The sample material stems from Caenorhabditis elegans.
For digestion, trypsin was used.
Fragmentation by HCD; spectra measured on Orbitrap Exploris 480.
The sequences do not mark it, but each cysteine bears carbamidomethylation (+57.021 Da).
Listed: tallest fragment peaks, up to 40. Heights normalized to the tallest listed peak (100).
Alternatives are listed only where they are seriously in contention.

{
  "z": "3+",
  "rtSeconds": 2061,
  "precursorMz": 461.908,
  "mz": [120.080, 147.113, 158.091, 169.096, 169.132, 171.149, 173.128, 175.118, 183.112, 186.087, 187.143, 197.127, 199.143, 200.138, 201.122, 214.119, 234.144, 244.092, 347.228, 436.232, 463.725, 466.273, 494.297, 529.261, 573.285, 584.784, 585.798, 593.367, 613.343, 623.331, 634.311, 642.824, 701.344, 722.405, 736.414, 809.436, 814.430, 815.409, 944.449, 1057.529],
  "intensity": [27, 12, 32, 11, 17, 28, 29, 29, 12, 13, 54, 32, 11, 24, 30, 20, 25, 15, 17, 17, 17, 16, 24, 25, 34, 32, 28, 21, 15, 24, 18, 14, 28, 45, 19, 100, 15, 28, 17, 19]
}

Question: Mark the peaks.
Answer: 175.118 y1, 436.232 y3, 573.285 y4, 701.344 y5, 814.430 y6, 1057.529 y8, 529.261 y8 2+, 585.798 y9 2+, 642.824 y10 2+, 214.119 b2, 158.091 y1-NH3, 634.311 y10-NH3 2+, 120.080 F immonium

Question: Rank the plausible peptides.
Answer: VNLDQLQHFNR
Chance of being right: 0.99
Runners-up: nothing close